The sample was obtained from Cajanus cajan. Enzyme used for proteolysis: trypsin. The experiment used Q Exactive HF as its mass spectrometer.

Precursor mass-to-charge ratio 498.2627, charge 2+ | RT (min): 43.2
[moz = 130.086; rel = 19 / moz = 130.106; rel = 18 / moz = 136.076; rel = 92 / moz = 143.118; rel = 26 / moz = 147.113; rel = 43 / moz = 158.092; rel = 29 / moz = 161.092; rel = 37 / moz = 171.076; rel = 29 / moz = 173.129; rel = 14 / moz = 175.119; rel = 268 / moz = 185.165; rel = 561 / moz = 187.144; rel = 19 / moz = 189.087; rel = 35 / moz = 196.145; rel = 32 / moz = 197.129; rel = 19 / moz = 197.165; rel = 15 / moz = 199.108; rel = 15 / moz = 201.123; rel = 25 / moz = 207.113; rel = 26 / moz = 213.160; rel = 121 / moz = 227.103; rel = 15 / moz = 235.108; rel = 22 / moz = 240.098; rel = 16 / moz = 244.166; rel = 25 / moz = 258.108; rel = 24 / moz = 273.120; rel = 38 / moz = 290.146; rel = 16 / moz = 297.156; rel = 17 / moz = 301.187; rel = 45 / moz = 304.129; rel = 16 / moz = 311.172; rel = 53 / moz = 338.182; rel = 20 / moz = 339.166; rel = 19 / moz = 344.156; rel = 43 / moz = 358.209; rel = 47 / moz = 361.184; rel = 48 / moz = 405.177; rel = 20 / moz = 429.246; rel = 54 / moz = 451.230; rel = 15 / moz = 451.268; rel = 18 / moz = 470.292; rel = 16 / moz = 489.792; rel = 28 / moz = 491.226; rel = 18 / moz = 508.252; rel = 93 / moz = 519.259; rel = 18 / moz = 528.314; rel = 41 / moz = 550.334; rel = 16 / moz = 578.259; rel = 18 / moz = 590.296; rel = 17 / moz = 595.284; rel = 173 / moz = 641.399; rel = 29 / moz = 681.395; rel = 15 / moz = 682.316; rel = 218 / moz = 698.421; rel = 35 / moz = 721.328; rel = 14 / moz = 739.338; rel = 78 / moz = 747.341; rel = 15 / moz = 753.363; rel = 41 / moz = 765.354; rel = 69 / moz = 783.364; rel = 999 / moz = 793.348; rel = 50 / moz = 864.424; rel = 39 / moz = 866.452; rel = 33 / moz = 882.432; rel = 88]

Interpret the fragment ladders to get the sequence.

The neutral mass of the precursor (m/z 498.2627, 2+) is 994.511 Da.

y-ion series, C-terminus onward, starting at 19.018 (water plus a proton):
y1 175.119: +156.101 = R
y2 290.146: +115.027 = D
y3 361.184: +71.038 = A
y4 508.252: +147.068 = F
y5 595.284: +87.032 = S
y6 682.316: +87.032 = S
y7 783.364: +101.048 = T
y8 882.432: +99.068 = V
Spacing between the final y ion and MH+: 113.09 = L/I

Peptide matched to the spectrum: LVTSSFADR, computed mass 994.508 Da. The mass differences alone cannot distinguish L from I.

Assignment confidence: near certain, 99%
Matched peaks: 783.364 (y7), 185.165 (a2), 175.119 (y1), 682.316 (y6), 595.284 (y5), 213.160 (b2), 508.252 (y4), 882.432 (y8), 765.354 (y7-H2O), 361.184 (y3), 344.156 (y3-NH3), 864.424 (y8-H2O), 273.120 (y2-NH3), 161.092 (int. TS-CO), 189.087 (int. TS), 171.076 (int. TS-H2O), 158.092 (y1-NH3), 207.113 (int. SF-CO), 201.123 (int. VT), 235.108 (int. SF), 491.226 (y4-NH3), 578.259 (y5-NH3), 290.146 (y2), 173.129 (int. VT-CO)